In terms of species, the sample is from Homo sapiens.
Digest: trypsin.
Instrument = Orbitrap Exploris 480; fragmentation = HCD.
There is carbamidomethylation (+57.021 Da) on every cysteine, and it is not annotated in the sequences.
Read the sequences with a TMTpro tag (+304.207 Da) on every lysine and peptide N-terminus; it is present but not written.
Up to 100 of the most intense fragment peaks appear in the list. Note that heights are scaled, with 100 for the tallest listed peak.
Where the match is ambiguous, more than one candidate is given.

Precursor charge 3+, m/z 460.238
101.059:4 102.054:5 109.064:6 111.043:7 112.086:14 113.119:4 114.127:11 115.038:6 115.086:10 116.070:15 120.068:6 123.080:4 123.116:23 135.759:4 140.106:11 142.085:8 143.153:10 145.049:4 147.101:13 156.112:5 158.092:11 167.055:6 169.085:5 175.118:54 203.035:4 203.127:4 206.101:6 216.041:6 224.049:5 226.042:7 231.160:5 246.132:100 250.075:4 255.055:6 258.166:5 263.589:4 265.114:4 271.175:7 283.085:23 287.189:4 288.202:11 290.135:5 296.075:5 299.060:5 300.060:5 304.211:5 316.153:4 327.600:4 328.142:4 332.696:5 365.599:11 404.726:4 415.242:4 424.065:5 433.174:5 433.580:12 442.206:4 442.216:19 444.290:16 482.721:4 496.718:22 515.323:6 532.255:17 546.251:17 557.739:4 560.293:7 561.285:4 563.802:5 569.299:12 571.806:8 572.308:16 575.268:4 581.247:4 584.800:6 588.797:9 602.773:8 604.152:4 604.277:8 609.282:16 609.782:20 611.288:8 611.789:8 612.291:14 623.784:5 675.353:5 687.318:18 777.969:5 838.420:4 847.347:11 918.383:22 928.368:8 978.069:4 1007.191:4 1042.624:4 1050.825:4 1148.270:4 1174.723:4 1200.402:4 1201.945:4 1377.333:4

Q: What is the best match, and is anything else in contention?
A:
#1 RACY[Phospho]GVLR | 0.99

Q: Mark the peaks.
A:
- 112.086: Imm-R-NH3
- 158.092: y1-NH3
- 175.118: y1
- 216.041: Imm-Y(ph)
- 231.160: b1 2+
- 258.166: b2-NH3 2+
- 271.175: y2-NH3
- 288.202: y2
- 444.290: y4
- 496.718: b5 2+
- 515.323: b2-NH3
- 546.251: b6 2+
- 675.353: b3-NH3
- 687.318: y5
- 847.347: y6
- 918.383: y7

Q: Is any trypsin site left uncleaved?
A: The sequence shows 1: after R1.